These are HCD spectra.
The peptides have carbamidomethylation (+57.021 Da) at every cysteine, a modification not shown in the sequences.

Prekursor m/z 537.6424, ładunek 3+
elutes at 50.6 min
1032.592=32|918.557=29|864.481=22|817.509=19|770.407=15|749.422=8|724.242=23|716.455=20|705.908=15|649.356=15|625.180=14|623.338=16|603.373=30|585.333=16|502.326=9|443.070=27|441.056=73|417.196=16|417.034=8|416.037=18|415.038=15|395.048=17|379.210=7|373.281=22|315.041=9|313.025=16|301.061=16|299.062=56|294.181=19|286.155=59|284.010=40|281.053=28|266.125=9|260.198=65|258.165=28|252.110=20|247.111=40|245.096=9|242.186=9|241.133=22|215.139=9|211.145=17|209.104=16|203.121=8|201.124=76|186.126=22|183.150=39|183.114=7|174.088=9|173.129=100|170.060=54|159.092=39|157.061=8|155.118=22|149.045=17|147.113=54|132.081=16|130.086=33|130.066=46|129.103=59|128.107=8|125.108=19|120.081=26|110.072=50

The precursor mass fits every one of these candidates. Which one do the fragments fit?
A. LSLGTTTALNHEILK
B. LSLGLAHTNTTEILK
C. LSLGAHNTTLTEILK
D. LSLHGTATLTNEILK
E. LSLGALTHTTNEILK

Option: C; peptide: LSLGAHNTTLTEILK. Matched b and y ions stand at 8 for A, 9 for B, 14 for C, 8 for D and 9 for E.

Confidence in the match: near certain
Identified fragments: 110.072: immonium H, 129.103: y(1)-H2O, 130.086: y(1)-NH3, 147.113: y(1), 173.129: a(2), 183.114: b(2)-H2O, 201.124: b(2), 242.186: y(2)-H2O, 260.198: y(2), 266.125: int(GAH), 373.281: y(3), 379.210: int(LGAH), 502.326: y(4), 585.333: y(10)^2, 603.373: y(5), 649.356: y(12)^2, 705.908: y(13)^2, 716.455: y(6), 749.422: y(14)^2, 817.509: y(7), 918.557: y(8), 1032.592: y(9)